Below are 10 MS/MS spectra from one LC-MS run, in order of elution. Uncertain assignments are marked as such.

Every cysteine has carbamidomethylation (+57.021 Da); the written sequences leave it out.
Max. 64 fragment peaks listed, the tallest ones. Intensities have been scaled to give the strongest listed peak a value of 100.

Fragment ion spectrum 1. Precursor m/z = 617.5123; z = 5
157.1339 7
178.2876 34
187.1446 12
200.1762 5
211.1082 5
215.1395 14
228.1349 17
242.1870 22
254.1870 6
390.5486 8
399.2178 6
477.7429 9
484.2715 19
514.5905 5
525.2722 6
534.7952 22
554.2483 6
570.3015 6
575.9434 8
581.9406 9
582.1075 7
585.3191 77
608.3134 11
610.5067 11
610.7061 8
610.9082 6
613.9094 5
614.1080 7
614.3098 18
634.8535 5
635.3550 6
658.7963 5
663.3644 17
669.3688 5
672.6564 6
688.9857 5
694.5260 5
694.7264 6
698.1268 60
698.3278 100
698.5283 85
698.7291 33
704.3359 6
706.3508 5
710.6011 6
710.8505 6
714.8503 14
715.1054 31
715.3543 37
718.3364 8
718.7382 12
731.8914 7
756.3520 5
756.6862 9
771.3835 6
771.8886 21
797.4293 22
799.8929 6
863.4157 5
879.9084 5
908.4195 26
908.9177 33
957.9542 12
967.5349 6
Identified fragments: [(211.1082, "b2-NH3"), (228.1349, "b2"), (390.5486, "y12 3+"), (399.2178, "y8 2+"), (484.2715, "y10 2+"), (514.5905, "b13 3+"), (525.2722, "b5"), (534.7952, "y11 2+"), (570.3015, "y5"), (585.3191, "y12 2+"), (613.9094, "precursor-H2O 5+"), (614.1080, "precursor-NH3 5+"), (614.3098, "precursor-NH3 5+ 13C"), (634.8535, "y13 2+"), (635.3550, "y13 2+ 13C"), (663.3644, "y14 2+"), (669.3688, "y6"), (672.6564, "b18 3+"), (771.3835, "b13 2+"), (771.8886, "y16 2+"), (797.4293, "y8"), (799.8929, "b14 2+"), (879.9084, "b15 2+"), (908.4195, "b16 2+"), (908.9177, "b16 2+ 13C"), (957.9542, "b17 2+"), (967.5349, "y10")]
Candidate: INPEANHE[Methyl]HVCLLGCGVTTGIGAVHNTAK 0.25 or INPE[Methyl]ANHEHVCLLGCGVTTGIGAVHNTAK 0.10

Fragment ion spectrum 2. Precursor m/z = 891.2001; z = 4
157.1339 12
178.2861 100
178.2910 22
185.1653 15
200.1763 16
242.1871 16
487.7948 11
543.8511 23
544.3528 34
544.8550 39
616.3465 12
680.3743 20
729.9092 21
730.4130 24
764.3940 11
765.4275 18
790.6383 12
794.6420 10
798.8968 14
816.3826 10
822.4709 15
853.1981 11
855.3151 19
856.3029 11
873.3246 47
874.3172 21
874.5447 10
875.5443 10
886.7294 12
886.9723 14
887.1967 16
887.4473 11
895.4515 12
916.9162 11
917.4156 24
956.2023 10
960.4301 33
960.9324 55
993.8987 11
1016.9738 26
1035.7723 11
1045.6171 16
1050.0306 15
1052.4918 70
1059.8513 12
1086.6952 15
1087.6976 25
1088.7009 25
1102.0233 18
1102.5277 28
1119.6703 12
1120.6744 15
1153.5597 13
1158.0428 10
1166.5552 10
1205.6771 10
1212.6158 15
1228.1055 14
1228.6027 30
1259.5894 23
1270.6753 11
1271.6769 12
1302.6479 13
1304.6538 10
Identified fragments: [(487.7948, "b8 2+"), (616.3465, "b11 2+"), (680.3743, "b12 2+"), (729.9092, "b13 2+"), (730.4130, "b13 2+ 13C"), (765.4275, "b14 2+"), (916.9162, "y15 2+"), (960.4301, "y16 2+"), (960.9324, "y16 2+ 13C"), (1016.9738, "y17 2+"), (1045.6171, "b9"), (1052.4918, "y18 2+"), (1102.0233, "y19 2+"), (1102.5277, "y19 2+ 13C")]
Candidate: ILHIQQQLAGEQVALSDEVNQSE[Methyl]QTTNFHNR 0.15 or ILHIQQQLAGEQVALSDE[Methyl]VNQSEQTTNFHNR 0.15 or ILHIQQQLAGEQVALSD[Methyl]EVNQSEQTTNFHNR 0.05

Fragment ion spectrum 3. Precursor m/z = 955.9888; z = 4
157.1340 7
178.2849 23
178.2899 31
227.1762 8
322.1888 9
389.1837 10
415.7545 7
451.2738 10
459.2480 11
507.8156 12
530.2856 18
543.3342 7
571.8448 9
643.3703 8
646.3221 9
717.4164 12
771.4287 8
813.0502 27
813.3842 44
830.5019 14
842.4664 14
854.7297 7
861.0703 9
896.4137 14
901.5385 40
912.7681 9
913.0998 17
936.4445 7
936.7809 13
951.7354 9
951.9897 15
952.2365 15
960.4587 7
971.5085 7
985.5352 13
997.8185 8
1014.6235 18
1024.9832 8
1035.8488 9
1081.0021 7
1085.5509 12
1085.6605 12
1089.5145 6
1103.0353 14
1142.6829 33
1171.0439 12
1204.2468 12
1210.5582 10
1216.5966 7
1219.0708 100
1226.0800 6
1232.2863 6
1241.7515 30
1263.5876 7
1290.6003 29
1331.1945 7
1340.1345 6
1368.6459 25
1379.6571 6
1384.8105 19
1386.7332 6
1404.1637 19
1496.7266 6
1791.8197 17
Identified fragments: [(227.1762, "internal IL"), (322.1888, "y2"), (389.1837, "internal PYQ"), (415.7545, "b8 2+"), (451.2738, "b9 2+"), (459.2480, "y3"), (507.8156, "b10 2+"), (530.2856, "y4"), (543.3342, "b11 2+"), (571.8448, "b12 2+"), (643.3703, "y5"), (646.3221, "internal PYQEK"), (717.4164, "b7"), (771.4287, "y6"), (813.0502, "y20 3+"), (813.3842, "y20 3+ 13C"), (830.5019, "b8"), (842.4664, "y7"), (896.4137, "y15 2+"), (901.5385, "b9"), (912.7681, "y23 3+"), (913.0998, "y23 3+ 13C"), (936.4445, "y24 3+"), (936.7809, "y24 3+ 13C"), (951.7354, "precursor-NH3 4+"), (951.9897, "precursor-NH3 4+ 13C"), (952.2365, "precursor-NH3 4+ 13C2"), (960.4587, "y16 2+"), (971.5085, "y8"), (997.8185, "y26 3+"), (1014.6235, "b10"), (1024.9832, "y17 2+"), (1085.5509, "y9"), (1085.6605, "b11"), (1142.6829, "b12"), (1210.5582, "y20-NH3 2+"), (1216.5966, "y10"), (1219.0708, "y20 2+"), (1241.7515, "b13"), (1290.6003, "y21 2+"), (1340.1345, "y22 2+"), (1368.6459, "y23 2+"), (1379.6571, "y11"), (1384.8105, "b14"), (1404.1637, "y24 2+"), (1791.8197, "y15")]
Candidate: KTSSLSILAIAGVE[Methyl]PYQEKPGEEYMNEAQLAHFR 0.90
Precursor error: +3.1 ppm

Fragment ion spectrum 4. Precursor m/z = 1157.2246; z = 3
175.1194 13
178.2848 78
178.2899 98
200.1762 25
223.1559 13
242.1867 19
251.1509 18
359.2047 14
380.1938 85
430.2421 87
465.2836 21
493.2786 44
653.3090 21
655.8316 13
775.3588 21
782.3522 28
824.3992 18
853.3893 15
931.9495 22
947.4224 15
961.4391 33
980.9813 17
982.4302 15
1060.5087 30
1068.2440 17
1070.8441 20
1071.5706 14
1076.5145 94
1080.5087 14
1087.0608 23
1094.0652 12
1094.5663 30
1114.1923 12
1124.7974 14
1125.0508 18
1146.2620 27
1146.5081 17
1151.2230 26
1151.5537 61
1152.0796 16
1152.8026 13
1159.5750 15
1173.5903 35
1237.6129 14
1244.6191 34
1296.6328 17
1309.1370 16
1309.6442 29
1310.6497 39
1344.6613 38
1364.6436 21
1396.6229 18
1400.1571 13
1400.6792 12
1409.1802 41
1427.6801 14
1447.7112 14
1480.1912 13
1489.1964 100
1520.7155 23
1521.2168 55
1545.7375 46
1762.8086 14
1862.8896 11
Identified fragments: [(175.1194, "y1"), (223.1559, "internal HL-CO"), (251.1509, "internal HL"), (359.2047, "y3"), (380.1938, "b3"), (430.2421, "y4"), (465.2836, "a4"), (493.2786, "b4"), (653.3090, "b5"), (655.8316, "y11 2+"), (775.3588, "y7"), (782.3522, "b6"), (824.3992, "y14 2+"), (853.3893, "b7"), (961.4391, "y8"), (980.9813, "y17 2+"), (982.4302, "b8"), (1060.5087, "y9"), (1076.5145, "y27 3+"), (1080.5087, "b18 2+"), (1094.0652, "y19 2+"), (1094.5663, "y19 2+ 13C"), (1151.2230, "precursor-H2O 3+"), (1151.5537, "precursor-NH3 3+"), (1173.5903, "y10"), (1244.6191, "y21 2+"), (1309.1370, "y22 2+"), (1309.6442, "y22 2+ 13C"), (1310.6497, "y11"), (1344.6613, "y23 2+"), (1396.6229, "b11"), (1400.6792, "y24-NH3 2+"), (1409.1802, "y24 2+"), (1447.7112, "y12"), (1480.1912, "y25-H2O 2+"), (1489.1964, "y25 2+"), (1520.7155, "b25 2+"), (1521.2168, "b25 2+ 13C"), (1545.7375, "y26 2+"), (1762.8086, "y15")]
Candidate: LEHLCEAEWDLLVVDEAHHLVWSE[Methyl]DAPSR 0.60 or LEHLCEAEWDLLVVDEAHHLVWSED[Methyl]APSR 0.25

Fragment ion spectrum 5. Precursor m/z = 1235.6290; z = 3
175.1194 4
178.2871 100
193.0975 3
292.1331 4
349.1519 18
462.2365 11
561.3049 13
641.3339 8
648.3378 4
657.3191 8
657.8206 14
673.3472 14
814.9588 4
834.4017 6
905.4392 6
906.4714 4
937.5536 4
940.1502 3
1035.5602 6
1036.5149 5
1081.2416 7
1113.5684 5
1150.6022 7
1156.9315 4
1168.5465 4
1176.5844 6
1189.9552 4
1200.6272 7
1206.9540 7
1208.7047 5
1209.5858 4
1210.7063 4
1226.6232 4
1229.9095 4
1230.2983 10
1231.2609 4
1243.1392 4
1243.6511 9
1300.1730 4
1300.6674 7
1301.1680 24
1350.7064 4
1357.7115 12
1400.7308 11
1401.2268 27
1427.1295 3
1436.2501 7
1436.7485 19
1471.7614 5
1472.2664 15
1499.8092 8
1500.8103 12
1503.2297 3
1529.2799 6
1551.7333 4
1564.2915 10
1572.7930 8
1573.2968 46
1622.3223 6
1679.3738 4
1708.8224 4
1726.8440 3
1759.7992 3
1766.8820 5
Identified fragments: [(175.1194, "y1"), (193.0975, "a2"), (349.1519, "b3"), (462.2365, "b4"), (561.3049, "b5"), (648.3378, "b6"), (673.3472, "y6"), (834.4017, "b8"), (905.4392, "b9"), (1150.6022, "y21 2+"), (1176.5844, "y11"), (1243.6511, "y23 2+"), (1300.6674, "y24 2+"), (1400.7308, "y26 2+"), (1401.2268, "y26 2+ 13C"), (1436.2501, "y27 2+"), (1436.7485, "y27 2+ 13C"), (1471.7614, "y28 2+"), (1472.2664, "y28 2+ 13C"), (1499.8092, "y14"), (1500.8103, "y14 13C"), (1529.2799, "y29 2+"), (1564.2915, "y30-NH3 2+"), (1572.7930, "y30 2+"), (1622.3223, "y31 2+")]
Candidate: GYQLVSDAASLNSVTEAN[Deamidated]QQKPLLGLFADGNMPVR 0.40 or GYQLVSDAASLNSVTEANQQ[Deamidated]KPLLGLFADGNMPVR 0.20 or GYQLVSDAASLNSVTEANQ[Deamidated]QKPLLGLFADGNMPVR 0.15

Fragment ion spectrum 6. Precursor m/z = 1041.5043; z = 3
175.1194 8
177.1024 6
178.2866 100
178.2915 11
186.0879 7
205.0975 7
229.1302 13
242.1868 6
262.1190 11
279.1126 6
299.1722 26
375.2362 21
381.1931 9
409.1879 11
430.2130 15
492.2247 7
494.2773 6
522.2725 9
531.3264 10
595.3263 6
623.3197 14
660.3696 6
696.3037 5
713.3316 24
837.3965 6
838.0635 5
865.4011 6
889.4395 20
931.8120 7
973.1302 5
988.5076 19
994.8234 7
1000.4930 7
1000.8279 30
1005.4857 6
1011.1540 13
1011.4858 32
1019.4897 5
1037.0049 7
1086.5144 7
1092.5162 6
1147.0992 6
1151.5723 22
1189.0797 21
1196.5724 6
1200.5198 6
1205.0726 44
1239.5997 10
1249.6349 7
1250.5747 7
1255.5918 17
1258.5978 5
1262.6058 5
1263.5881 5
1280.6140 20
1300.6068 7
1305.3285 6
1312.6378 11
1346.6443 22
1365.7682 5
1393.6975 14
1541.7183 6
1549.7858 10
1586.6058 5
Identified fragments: [(175.1194, "y1"), (186.0879, "b2"), (299.1722, "b3"), (375.2362, "y3"), (430.2130, "b4"), (531.3264, "y5"), (660.3696, "y6"), (696.3037, "b7-NH3"), (713.3316, "b7"), (889.4395, "y8"), (988.5076, "y9"), (1151.5723, "y10"), (1196.5724, "y23-NH3 2+"), (1262.6058, "y11-H2O"), (1263.5881, "y11-NH3"), (1280.6140, "y11"), (1346.6443, "y26 2+"), (1393.6975, "y12"), (1549.7858, "y14")]
Candidate: ANIMPGEPGFAADDSVGVLEYVNDEGVTVR with an M+1 precursor 0.90

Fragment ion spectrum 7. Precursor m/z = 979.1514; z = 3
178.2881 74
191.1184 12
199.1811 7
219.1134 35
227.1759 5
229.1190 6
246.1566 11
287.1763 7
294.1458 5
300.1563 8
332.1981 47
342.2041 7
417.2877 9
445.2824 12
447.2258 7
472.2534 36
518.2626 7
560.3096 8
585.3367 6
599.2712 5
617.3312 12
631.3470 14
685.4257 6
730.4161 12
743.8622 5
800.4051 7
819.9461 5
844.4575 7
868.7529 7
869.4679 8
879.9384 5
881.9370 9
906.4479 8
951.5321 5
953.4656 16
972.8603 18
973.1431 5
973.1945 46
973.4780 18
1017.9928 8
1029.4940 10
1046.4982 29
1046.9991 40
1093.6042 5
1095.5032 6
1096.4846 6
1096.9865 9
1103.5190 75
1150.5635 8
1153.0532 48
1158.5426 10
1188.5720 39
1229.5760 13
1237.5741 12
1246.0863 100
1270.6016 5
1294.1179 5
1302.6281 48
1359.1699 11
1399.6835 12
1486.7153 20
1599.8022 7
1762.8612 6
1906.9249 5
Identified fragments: [(191.1184, "a2"), (199.1811, "internal II-CO"), (219.1134, "b2"), (227.1759, "internal II"), (229.1190, "internal ID"), (246.1566, "y2"), (300.1563, "internal IDA"), (332.1981, "b3"), (342.2041, "internal IID"), (417.2877, "a4"), (445.2824, "b4"), (472.2534, "y4"), (560.3096, "b5"), (585.3367, "y5"), (631.3470, "b6"), (730.4161, "b7"), (743.8622, "y13 2+"), (800.4051, "y14 2+"), (844.4575, "b8"), (868.7529, "y23 3+"), (869.4679, "y7"), (881.9370, "y15 2+"), (906.4479, "y24 3+"), (953.4656, "y16 2+"), (973.1431, "precursor-H2O 3+"), (973.4780, "precursor-NH3 3+"), (1017.9928, "y17 2+"), (1029.4940, "y8"), (1046.4982, "y18 2+"), (1046.9991, "y18 2+ 13C"), (1103.5190, "y19 2+"), (1153.0532, "y20 2+"), (1158.5426, "y9"), (1188.5720, "y21 2+"), (1229.5760, "y10"), (1237.5741, "y22-NH3 2+"), (1246.0863, "y22 2+"), (1294.1179, "y23-NH3 2+"), (1302.6281, "y23 2+"), (1359.1699, "y24 2+"), (1399.6835, "y12"), (1486.7153, "y13"), (1599.8022, "y14"), (1762.8612, "y15")]
Candidate: FAIIDAVNGEE[Methyl]YLSGLAECFHLPEAR 0.85
Precursor error: +3.5 ppm

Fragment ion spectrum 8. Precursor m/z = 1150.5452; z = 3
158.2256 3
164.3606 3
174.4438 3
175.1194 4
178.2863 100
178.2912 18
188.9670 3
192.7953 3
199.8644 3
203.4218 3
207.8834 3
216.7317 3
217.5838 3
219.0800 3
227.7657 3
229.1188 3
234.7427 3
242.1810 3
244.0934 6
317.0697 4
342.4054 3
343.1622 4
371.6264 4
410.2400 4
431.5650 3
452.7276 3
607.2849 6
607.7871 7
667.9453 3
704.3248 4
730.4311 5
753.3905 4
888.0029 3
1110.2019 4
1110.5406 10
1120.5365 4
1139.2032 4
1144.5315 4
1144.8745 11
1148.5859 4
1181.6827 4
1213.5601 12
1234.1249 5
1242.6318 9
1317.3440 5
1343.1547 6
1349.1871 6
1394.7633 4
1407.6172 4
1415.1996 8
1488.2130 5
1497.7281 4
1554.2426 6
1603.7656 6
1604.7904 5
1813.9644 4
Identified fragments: [(175.1194, "y1"), (244.0934, "b2"), (343.1622, "b3"), (607.2849, "y10 2+"), (607.7871, "y10 2+ 13C"), (1144.5315, "precursor-H2O 3+"), (1144.8745, "precursor-NH3 3+"), (1148.5859, "y21 2+"), (1213.5601, "y10"), (1234.1249, "y23-NH3 2+"), (1242.6318, "y23 2+"), (1415.1996, "y26 2+"), (1488.2130, "b27 2+"), (1554.2426, "y28 2+"), (1603.7656, "y29 2+")]
Candidate: DQVDYMDVSTQ[Deamidated]QVVSVGASLIPFLEHDDANR 0.45 or DQVDYMDVSTQQ[Deamidated]VVSVGASLIPFLEHDDANR 0.40

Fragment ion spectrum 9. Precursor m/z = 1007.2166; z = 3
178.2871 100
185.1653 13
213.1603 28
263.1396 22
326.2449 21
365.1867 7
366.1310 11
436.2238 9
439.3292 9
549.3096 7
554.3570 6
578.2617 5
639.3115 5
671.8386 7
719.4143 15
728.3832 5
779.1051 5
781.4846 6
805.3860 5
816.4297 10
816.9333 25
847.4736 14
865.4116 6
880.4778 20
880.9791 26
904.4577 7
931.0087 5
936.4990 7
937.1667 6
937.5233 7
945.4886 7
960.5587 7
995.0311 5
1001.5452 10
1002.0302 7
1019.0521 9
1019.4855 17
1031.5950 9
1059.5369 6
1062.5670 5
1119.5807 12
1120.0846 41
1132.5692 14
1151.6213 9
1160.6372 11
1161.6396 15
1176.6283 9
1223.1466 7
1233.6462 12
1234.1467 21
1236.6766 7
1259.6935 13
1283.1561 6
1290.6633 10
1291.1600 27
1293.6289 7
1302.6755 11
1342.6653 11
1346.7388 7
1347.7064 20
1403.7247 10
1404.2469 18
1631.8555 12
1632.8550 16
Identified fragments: none
Candidate: not identified

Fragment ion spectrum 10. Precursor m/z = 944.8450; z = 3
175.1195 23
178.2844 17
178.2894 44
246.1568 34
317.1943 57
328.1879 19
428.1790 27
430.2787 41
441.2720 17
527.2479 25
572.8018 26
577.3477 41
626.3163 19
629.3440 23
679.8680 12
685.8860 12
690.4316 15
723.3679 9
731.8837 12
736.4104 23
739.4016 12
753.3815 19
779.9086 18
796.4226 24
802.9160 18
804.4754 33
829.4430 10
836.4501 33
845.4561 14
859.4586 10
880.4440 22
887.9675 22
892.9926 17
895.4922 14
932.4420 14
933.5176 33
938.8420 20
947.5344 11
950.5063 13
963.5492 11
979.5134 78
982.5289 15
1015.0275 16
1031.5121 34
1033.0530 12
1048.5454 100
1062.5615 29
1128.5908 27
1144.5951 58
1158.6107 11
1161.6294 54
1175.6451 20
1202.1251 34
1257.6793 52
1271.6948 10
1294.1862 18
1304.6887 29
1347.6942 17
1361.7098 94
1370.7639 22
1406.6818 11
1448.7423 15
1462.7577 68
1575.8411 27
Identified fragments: [(175.1195, "y1"), (246.1568, "y2"), (317.1943, "y3"), (328.1879, "internal DVL"), (430.2787, "y4"), (441.2720, "internal DVLI"), (572.8018, "b10 2+"), (577.3477, "y5"), (629.3440, "b11 2+"), (685.8860, "b12 2+"), (690.4316, "y6"), (723.3679, "y13-NH3 2+"), (731.8837, "y13 2+"), (736.4104, "b13 2+"), (779.9086, "y14-NH3 2+"), (804.4754, "y7"), (836.4501, "b15 2+"), (892.9926, "b16 2+"), (932.4420, "b8"), (933.5176, "y8"), (938.8420, "precursor-H2O 3+"), (950.5063, "b17 2+"), (1015.0275, "b18 2+"), (1031.5121, "b9"), (1048.5454, "y9"), (1128.5908, "b20 2+"), (1144.5951, "b10"), (1161.6294, "y10"), (1202.1251, "b21 2+"), (1257.6793, "b11"), (1294.1862, "b23 2+"), (1304.6887, "y11"), (1361.7098, "y12"), (1370.7639, "b12"), (1462.7577, "y13"), (1575.8411, "y14")]
Candidate: LKDM[Oxidation]ALEDVLIITGE[Methyl]LDENLFLAAR 0.85
Precursor error: +5.0 ppm

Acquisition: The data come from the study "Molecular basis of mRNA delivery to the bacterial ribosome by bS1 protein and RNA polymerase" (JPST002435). Taxonomy: Escherichia coli. Sample details: fraction: peptide SEC fraction 6. The protease here was trypsin. Instrument used: Orbitrap Fusion Lumos. Fragmentation used: HCD.